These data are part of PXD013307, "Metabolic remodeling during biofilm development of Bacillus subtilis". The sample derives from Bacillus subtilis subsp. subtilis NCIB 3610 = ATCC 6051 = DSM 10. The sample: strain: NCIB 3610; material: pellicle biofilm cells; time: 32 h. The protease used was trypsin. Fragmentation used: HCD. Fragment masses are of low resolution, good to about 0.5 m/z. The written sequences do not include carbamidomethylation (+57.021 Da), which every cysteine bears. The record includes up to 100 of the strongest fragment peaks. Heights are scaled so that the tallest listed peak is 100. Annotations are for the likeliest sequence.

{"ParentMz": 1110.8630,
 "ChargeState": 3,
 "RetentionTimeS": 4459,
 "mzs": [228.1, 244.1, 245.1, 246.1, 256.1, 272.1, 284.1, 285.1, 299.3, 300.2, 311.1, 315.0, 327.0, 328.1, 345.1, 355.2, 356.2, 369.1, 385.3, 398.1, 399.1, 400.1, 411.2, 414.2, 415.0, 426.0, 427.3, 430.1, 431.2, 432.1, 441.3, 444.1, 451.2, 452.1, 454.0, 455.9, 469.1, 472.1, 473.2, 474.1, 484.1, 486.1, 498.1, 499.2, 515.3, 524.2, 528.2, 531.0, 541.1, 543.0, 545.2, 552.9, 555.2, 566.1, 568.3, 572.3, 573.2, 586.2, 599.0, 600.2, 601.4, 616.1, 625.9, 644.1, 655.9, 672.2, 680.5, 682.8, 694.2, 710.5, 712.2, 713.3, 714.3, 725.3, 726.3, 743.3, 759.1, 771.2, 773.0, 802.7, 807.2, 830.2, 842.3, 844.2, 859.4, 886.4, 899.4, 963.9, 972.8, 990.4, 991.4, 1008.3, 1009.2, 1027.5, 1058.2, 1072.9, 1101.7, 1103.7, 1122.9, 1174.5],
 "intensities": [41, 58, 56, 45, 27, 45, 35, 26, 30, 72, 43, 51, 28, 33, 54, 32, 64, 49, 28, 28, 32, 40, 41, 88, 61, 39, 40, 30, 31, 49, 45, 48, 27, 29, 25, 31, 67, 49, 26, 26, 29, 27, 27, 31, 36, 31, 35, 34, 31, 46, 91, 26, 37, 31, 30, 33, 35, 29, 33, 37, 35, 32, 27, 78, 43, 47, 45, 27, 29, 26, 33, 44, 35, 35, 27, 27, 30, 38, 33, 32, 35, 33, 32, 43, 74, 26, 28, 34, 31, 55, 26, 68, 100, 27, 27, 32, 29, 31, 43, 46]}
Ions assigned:
mz,ion
712.2,y6
859.4,y7 +F
430.1,y7²⁺
990.4,y8 +M
1103.7,y9 +I
1174.5,y10 +A
1058.2,y18²⁺
300.2,b3 +DAI
414.2,b4 +N
545.2,b5 +M
451.2,b9²⁺
886.4,y15-H2O²⁺
272.1,a3
991.4,y8+i
Sequences that fit:
  DAINMVEAGADEVPEEIMLEAIMFGHEEIK	firm
PTMs: none | Elemental formula: C144H228N34O50S3 | Cleavages seen: 10 of 29 | Protein: Polyribonucleotide nucleotidyltransferase (pnp, P50849) | Protein positions: 184-213 | Order taken from the database: D1-I3, V6-G9, A10-E12, V13-E20, G25-K30